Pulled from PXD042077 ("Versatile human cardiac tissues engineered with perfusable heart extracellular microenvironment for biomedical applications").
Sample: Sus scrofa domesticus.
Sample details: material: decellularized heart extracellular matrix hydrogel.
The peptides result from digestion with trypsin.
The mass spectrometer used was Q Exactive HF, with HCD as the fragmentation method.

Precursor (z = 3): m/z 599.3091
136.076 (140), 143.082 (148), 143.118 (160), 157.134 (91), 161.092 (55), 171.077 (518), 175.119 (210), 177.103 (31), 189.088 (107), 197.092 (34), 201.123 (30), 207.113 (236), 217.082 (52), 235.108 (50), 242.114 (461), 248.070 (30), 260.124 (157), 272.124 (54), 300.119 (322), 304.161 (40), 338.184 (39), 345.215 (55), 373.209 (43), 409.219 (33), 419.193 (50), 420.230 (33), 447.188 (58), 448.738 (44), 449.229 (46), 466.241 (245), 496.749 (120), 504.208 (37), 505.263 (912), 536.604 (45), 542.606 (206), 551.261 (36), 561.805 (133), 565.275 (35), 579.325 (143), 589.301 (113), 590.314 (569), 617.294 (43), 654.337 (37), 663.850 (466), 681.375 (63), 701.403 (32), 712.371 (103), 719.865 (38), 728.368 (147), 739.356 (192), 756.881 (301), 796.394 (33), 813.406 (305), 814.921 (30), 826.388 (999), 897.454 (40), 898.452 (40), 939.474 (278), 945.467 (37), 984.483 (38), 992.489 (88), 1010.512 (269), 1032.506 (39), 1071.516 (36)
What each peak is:
mz,ion
505.263,y10(2+)
590.314,y12(2+)
171.077,int(P(ox)G)
663.850,y13(2+)
300.119,int(P(ox)GE)
813.406,y16(2+)
756.881,y15(2+)
175.119,y1
542.606,y16(3+)
143.118,a2
143.082,int(P(ox)G-CO)
728.368,y14(2+)
561.805,y11(2+)
496.749,y10-NH3(2+)
589.301,a6
992.489,y10-NH3
447.188,int(P(ox)GEF)
448.738,y9(2+)
617.294,b6
304.161,y2
719.865,y14-NH3(2+)
504.208,int(P(ox)GEFG)
654.337,y6-NH3
420.230,y8(2+)
Best match: GIP(ox)GEFGLP(ox)GPAGPRGER
Match confidence: highly likely
Runners-up: none close
Modifications: oxidation on P3 and oxidation on P9; Elemental formula: C78H122N24O25; Monoisotopic mass: 1794.9013 Da; Intensity explained: 53%; Cleavages seen: 11 of 17; Source protein: Alpha2 chain of type I collagen (COL1A2, A0A1S7J1Y9); Location: 574-591; Residues whose order the peaks leave open: G1-I2, P11-G16